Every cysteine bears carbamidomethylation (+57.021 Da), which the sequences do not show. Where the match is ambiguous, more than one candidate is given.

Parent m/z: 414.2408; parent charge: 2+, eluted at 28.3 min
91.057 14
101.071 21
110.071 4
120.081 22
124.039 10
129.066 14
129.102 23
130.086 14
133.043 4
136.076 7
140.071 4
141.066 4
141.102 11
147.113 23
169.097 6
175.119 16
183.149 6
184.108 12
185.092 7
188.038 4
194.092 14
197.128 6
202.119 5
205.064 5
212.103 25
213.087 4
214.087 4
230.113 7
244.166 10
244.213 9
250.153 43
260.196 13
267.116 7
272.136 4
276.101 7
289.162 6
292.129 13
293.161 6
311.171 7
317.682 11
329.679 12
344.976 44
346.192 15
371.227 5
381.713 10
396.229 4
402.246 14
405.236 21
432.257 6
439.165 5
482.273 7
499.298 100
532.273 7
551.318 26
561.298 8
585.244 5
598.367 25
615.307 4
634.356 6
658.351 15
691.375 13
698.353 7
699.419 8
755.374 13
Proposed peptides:
1) QTVPINR (secure)
Modified residues: none
Formula: C35H62N12O11
Calculated mass: 826.4661 Da
Matched intensity: 38%
Protein: Adaptor protein (AP) family protein (EHI_013040, B1N2V8)
Precursor neutral mass: 826.467 Da
Residues the ladder does not order: none
Matched peaks: 101.071: a1, 175.119: y1, 202.119: a2, 212.103: b2-H2O, 213.087: b2-NH3, 230.113: b2, 250.153: y4 2+, 272.136: y2-NH3, 289.162: y2, 311.171: b3-H2O, 402.246: y3, 405.236: parent-H2O 2+, 482.273: y4-NH3, 499.298: y4, 598.367: y5, 699.419: y6
Likely co-fragmented peptide: AGM[Oxidation]YQIK [z=2] - 129.066: b2, 147.113: y1, 260.196: y2, 276.101: b3, 439.165: b4, 551.318: y4, 698.353: y5, 755.374: y6

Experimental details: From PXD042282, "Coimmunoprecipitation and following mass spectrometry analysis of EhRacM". In terms of species, the sample is from Entamoeba histolytica HM-1:IMSS. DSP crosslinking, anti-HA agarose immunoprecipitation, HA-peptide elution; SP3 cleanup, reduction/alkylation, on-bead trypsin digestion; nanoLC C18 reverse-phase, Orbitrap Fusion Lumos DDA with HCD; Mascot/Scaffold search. Sample details: strain: HM-1:IMSS; material: trophozoites; genotype: HA-EhRacM overexpression; treatment: DSP crosslinking; medium: BIS medium; extract: anti-HA co-immunoprecipitation eluate. Enzymatic digestion was performed using trypsin. Instrument of acquisition: Orbitrap Fusion Lumos.